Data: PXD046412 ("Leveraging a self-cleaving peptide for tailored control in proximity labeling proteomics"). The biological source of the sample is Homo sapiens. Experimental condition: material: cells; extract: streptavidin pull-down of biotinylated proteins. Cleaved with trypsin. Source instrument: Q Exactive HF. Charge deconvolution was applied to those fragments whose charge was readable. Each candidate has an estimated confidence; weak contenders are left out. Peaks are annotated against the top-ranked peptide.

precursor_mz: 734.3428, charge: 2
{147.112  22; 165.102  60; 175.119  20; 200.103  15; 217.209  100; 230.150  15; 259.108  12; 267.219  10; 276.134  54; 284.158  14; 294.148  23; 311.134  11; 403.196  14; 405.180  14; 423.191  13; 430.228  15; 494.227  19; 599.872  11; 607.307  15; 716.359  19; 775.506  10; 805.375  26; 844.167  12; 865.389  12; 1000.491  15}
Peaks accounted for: b2 = 276.134, y2 = 294.148, y1 = 147.112, y4 = 494.227, y4-CH4SO = 430.228, y2-CH4SO = 230.150, y5 = 607.307, y9-CH4SO = 1000.491, y3-H2O = 405.180, y3 = 423.191, b2-NH3 = 259.108, y7 = 865.389
Top candidate: FQQAQEELAEM(ox)K
How sure: near certain, 99%
Calculated monoisotopic mass: 1466.6711 Da | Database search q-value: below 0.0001 | Protein match: Ankycorbin (RAI14, Q9P0K7) | Protein positions: 856-867 | Species: Homo sapiens | Measured neutral mass: 1466.671 Da | Stretches of unproven order: F1-Q2, Q3-Q5